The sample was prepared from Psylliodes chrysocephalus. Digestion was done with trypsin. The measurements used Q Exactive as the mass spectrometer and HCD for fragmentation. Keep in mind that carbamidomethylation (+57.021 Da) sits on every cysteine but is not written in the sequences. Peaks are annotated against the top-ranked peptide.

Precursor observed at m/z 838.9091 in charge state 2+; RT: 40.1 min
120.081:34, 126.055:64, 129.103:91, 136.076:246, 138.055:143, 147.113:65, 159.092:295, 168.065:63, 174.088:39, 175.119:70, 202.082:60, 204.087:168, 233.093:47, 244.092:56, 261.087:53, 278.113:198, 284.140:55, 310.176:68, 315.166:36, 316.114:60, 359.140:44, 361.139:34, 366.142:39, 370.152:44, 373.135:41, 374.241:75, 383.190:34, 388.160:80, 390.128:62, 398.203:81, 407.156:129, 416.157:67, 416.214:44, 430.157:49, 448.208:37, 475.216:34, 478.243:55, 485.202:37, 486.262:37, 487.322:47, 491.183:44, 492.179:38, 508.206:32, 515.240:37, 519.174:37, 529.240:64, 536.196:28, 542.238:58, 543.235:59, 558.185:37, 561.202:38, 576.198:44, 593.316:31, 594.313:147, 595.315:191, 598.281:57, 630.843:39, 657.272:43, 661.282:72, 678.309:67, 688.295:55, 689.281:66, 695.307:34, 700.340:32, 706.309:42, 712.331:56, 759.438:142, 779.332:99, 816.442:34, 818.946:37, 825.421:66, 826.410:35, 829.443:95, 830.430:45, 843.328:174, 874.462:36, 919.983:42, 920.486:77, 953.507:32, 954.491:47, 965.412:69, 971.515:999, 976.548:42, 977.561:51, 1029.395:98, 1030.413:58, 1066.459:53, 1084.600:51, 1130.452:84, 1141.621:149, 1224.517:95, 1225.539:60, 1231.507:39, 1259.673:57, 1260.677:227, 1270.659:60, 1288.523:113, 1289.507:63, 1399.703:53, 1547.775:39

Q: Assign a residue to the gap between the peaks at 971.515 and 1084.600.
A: The gap amounts to 113.085; the matching residue is leucine or isoleucine (L/I) at residue mass 113.084.

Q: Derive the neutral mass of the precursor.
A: The expression (m/z − 1.00728) × 2 evaluates to 1675.804 Da.

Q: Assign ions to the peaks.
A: y(1) +K (147.113), y(3) +NI (374.241), y(4) +I (487.322), y(7) +GSQ (759.438), y(8) +D (874.462), y(9) +P (971.515), y(9)++ (486.262), y(10) +L (1084.600), y(11) +G (1141.621), y(12) +E (1270.659), y(13) +E (1399.703), b(2) +YN (278.113), b(3) +E (407.156), b(4) +E (536.196), b(6) +GL (706.309), y(1)-H2O (129.103), y(9)-H2O (953.507), y(9)-NH3 (954.491), b(2)-NH3 (261.087), b(3)-NH3 (390.128), b(4)-NH3 (519.174), b(5)-NH3 (576.198), b(6)-H2O (688.295), b(6)-NH3 (689.281), a(4) (508.206), a(6) (678.309), int. EEG (316.114), int. NEE (373.135), int. GLPD (383.190), int. NEEG (430.157), int. PDGSQ (485.202), int. PDGSQI (598.281), immonium Y (136.076)

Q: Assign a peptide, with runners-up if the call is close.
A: YNEEGLPDGSQINIK
Match confidence: 0.99
Alternatives: none

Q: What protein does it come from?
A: Glutamate synthase [NADH] (PSYICH_LOCUS5645, A0A9P0GCQ0), residues 1283 to 1297.

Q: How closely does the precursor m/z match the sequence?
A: We calculate m/z 838.9099, so the error is -1.0 ppm.

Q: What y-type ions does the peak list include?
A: y1, y3, y4, y7, y8, y9, y10, y11, y12 and y13.

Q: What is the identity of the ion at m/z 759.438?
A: The peak at m/z 759.438 is y(7): the last 7 residues (GSQINIK), charge 1+.